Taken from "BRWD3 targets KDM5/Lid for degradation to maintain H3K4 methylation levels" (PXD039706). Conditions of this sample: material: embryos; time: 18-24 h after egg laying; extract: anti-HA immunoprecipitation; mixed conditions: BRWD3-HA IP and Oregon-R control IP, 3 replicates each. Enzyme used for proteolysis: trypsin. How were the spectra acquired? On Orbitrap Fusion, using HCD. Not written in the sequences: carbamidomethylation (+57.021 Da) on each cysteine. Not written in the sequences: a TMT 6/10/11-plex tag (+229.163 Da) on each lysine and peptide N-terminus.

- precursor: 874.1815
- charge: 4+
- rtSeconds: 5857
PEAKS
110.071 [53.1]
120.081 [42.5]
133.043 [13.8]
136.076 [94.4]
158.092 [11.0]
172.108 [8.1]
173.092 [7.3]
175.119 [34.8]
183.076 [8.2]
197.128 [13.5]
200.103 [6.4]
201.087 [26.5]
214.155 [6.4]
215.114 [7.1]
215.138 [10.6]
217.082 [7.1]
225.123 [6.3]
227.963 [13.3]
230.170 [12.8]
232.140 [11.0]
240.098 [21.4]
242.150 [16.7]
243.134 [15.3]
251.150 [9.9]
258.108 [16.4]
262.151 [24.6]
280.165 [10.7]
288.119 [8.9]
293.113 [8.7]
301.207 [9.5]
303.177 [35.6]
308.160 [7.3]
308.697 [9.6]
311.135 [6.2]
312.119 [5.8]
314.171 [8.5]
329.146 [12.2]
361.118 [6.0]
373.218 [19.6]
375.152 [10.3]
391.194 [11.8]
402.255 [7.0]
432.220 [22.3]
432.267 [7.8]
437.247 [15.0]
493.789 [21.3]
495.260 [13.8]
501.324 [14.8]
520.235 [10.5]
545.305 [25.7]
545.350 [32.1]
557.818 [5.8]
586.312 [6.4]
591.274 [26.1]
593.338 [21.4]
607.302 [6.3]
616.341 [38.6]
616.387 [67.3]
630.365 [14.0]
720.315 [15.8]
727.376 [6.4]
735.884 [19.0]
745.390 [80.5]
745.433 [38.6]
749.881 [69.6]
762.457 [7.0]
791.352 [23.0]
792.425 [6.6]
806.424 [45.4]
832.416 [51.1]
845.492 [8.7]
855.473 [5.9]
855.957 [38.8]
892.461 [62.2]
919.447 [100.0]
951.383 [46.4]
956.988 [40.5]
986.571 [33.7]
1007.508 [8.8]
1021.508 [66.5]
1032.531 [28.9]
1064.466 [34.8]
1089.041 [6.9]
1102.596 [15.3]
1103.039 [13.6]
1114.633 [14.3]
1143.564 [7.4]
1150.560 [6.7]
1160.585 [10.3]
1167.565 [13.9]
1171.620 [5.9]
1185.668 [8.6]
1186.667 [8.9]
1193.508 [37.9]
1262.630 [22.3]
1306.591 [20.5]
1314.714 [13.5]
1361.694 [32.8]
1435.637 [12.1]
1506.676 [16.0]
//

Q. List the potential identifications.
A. {"ATVEDFPLCVHLVSDEYEQLSSEALEAGR": "near certain"}

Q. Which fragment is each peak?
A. {"y1": 175.119, "y2": 232.140, "y3": 303.177, "y4": 432.220, "y5": 545.305, "y6": 616.341, "y8": 832.416, "y9": 919.447, "y10": 1032.531, "y11": 1160.585, "b1": 301.207, "b2": 402.255, "b3": 501.324, "b4": 630.365, "b5": 745.390, "b6": 892.461, "b8": 1102.596, "b9": 1262.630, "b10": 1361.694, "b11++": 749.881, "b12++": 806.424, "b13++": 855.957, "b15++": 956.988, "b16++": 1021.508, "b17++": 1103.039, "b18++": 1167.565, "y1-NH3": 158.092, "y2-NH3": 215.114, "y11-NH3": 1143.564, "b5-H2O": 727.376, "int. EA-CO": 173.092, "int. EA-H2O": 183.076, "int. EA": 201.087, "int. QL-CO": 214.155, "int. LE-CO": 215.138, "int. SE": 217.082, "int. LE-H2O": 225.123, "int. EQ-H2O": 240.098, "int. QL": 242.150, "int. LE": 243.134, "int. HL": 251.150, "int. EQ": 258.108, "int. SEA": 288.119, "int. EY": 293.113, "int. EAL": 314.171, "int. SSEA": 375.152, "int. HLVS": 437.247, "int. PLCVH": 607.302, "Imm-H": 110.071, "Imm-F": 120.081, "Imm-C(cam)": 133.043, "Imm-Y": 136.076, "whole tag": 230.170}

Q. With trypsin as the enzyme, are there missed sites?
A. Zero.

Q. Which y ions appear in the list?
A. y1, y2, y3, y4, y5, y6, y8, y9, y10 and y11.

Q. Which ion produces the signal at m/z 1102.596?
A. You are looking at b8 at m/z 1102.596, which corresponds to the first 8 residues (ATVEDFPL), charge 1+.

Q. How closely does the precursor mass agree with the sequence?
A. +1.4 ppm, based on a calculated m/z of 874.1803.